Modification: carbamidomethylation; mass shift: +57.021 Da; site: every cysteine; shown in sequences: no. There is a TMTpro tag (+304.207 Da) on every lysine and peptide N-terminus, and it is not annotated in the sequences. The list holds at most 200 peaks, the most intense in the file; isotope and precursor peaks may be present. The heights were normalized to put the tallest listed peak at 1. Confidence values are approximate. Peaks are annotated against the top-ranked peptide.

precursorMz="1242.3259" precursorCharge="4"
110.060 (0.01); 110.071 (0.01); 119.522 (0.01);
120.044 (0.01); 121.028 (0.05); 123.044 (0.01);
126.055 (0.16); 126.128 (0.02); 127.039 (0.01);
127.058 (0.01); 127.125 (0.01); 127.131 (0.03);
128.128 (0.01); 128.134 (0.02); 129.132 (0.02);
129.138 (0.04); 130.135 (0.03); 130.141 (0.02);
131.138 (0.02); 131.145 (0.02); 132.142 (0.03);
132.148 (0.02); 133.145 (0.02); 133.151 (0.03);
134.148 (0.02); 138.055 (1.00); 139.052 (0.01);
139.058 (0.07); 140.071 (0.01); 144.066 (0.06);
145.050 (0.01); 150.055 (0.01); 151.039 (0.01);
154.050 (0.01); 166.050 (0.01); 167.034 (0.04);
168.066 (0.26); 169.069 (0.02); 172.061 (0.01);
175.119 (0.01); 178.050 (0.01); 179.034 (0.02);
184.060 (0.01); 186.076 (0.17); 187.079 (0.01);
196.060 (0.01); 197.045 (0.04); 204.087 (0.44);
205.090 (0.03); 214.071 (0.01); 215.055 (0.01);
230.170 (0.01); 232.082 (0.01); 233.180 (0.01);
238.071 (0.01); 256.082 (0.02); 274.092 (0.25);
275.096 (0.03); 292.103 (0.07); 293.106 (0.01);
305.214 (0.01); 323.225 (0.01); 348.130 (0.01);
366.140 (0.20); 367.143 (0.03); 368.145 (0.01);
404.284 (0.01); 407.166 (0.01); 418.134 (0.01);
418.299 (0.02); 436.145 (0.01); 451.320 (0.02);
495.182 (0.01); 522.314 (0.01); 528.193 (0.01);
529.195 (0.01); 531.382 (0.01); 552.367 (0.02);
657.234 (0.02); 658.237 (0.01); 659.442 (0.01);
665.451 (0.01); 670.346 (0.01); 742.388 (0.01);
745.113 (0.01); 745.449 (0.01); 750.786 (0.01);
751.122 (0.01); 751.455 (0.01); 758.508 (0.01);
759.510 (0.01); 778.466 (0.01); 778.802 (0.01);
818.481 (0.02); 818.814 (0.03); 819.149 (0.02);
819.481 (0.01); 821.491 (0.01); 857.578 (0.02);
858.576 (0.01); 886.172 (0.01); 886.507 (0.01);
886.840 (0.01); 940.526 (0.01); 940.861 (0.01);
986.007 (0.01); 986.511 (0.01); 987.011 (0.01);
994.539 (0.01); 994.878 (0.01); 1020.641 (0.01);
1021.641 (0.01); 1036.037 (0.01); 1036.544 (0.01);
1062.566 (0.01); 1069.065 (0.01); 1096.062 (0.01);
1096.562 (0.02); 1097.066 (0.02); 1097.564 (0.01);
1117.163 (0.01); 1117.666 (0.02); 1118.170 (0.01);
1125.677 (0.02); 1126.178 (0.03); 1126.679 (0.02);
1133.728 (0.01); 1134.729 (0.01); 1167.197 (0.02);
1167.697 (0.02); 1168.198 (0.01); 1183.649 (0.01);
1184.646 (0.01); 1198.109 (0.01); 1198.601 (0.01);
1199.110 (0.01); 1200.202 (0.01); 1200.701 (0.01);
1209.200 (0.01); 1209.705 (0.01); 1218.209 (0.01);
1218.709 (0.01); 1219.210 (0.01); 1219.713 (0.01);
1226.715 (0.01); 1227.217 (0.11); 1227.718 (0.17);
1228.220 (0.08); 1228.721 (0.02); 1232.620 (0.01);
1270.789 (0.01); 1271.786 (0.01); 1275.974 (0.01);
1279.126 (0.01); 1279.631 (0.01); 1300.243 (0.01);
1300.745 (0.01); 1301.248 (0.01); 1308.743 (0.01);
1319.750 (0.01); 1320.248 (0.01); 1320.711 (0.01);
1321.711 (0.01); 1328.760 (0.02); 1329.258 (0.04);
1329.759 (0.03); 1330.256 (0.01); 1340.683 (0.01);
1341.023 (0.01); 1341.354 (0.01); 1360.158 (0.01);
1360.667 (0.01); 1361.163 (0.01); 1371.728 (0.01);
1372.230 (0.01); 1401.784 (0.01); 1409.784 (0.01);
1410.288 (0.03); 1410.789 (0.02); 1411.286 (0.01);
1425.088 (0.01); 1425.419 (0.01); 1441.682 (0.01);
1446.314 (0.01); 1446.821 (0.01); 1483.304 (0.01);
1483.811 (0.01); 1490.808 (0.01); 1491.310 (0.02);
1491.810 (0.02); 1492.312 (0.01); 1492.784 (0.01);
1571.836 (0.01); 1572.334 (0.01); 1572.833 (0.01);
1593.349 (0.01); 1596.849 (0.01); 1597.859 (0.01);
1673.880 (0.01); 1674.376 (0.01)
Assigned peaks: 451.320 (y1 +K), 552.367 (y2 +T), 418.299 (b1 +L), 659.442 (b3 +LQ), 758.508 (b4 +V), 857.578 (b5 +V), 1020.641 (b6 +Y), 1133.728 (b7 +L), 138.055 (HexNAc fragment oxonium), 144.066 (HexNAc fragment oxonium), 168.066 (HexNAc-2H2O oxonium), 186.076 (HexNAc-H2O oxonium), 204.087 (HexNAc oxonium), 274.092 (NeuAc-H2O oxonium), 292.103 (NeuAc oxonium), 366.140 (HexHexNAc oxonium), 528.193 (Hex2HexNAc oxonium), 657.234 (HexHexNAcNeuAc oxonium), 818.481 (Y1^3+), 1125.677 (Y0^2+), 1227.217 (Y1^2+), 1328.760 (Y2^2+), 1409.784 (Y3^2+), 1490.808 (Y4^2+), 305.214 (intact tag), 126.128 (tag reporter), 127.125 (tag reporter), 127.131 (tag reporter), 128.128 (tag reporter), 128.134 (tag reporter), 129.132 (tag reporter), 129.138 (tag reporter), 130.135 (tag reporter), 130.141 (tag reporter), 131.138 (tag reporter), 131.145 (tag reporter), 132.142 (tag reporter), 132.148 (tag reporter), 133.145 (tag reporter), 133.151 (tag reporter), 134.148 (tag reporter), 139.058 (HexNAc fragment oxonium M+1), 169.069 (HexNAc-2H2O oxonium M+1), 187.079 (HexNAc-H2O oxonium M+1), 205.090 (HexNAc oxonium M+1), 275.096 (NeuAc-H2O oxonium M+1), 293.106 (NeuAc oxonium M+1), 367.143 (HexHexNAc oxonium M+1), 368.145 (HexHexNAc oxonium M+2), 529.195 (Hex2HexNAc oxonium M+1), 658.237 (HexHexNAcNeuAc oxonium M+1), 759.510 (b4 M+1), 818.814 (Y1^3+ M+1), 819.149 (Y1^3+ M+2), 819.481 (Y1^3+ M+3), 858.576 (b5 M+1), 1021.641 (b6 M+1), 1126.178 (Y0^2+ M+1), 1126.679 (Y0^2+ M+2), 1134.729 (b7 M+1), 1227.718 (Y1^2+ M+1), 1228.220 (Y1^2+ M+2), 1228.721 (Y1^2+ M+3), 1329.258 (Y2^2+ M+1), 1329.759 (Y2^2+ M+2), 1330.256 (Y2^2+ M+3), 1410.288 (Y3^2+ M+1), 1410.789 (Y3^2+ M+2), 1411.286 (Y3^2+ M+3), 1491.310 (Y4^2+ M+1), 1491.810 (Y4^2+ M+2), 1492.312 (Y4^2+ M+3)
Interpretation: LLQVVYLHSNNITK, glycosylated (about 2716 Da of glycan, composition uncertain)
Posterior probability: 90%
Alternatives: none close
Neutral mass: 4965.274 Da

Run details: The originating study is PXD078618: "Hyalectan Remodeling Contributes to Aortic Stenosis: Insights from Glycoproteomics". The sample derives from Homo sapiens. Recorded for this sample: material: aortic valve leaflet; extract: guanidine HCl extract, glycopeptide enriched (HILIC-Z); multiplexed groups: control valve, noncalcified and calcified regions of diseased valve, pooled reference. The peptides result from digestion with trypsin. MS/MS on Orbitrap Ascend, fragmentation by HCD.